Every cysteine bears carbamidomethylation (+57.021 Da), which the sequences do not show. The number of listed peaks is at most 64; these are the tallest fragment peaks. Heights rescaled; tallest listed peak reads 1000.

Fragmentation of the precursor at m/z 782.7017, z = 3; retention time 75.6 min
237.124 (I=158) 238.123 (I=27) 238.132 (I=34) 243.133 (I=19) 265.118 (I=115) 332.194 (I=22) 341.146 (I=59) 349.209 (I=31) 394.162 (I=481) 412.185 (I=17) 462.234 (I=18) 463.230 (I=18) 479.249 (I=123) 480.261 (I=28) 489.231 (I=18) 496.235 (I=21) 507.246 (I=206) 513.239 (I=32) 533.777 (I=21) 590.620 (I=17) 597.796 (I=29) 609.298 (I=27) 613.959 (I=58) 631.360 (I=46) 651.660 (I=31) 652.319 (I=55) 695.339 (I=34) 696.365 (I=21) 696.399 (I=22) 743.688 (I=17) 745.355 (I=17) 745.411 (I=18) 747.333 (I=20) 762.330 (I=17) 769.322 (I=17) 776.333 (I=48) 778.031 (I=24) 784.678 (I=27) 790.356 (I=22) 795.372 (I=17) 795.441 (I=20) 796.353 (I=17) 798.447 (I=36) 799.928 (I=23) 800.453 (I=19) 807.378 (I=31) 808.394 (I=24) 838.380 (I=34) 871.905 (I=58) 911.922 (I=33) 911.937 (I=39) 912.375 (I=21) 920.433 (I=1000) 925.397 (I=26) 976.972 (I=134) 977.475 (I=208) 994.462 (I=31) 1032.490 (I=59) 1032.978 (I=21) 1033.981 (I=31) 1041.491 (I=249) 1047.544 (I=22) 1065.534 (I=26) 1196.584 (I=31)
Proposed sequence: no confident match
Precursor neutral mass: 2345.083 Da

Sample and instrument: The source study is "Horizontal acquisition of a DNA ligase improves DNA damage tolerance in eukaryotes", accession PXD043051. Species sampled: Adineta vaga. Conditions of this sample: material: whole animal soluble protein extract. For digestion, trypsin was used. The spectra were recorded on timsTOF Pro.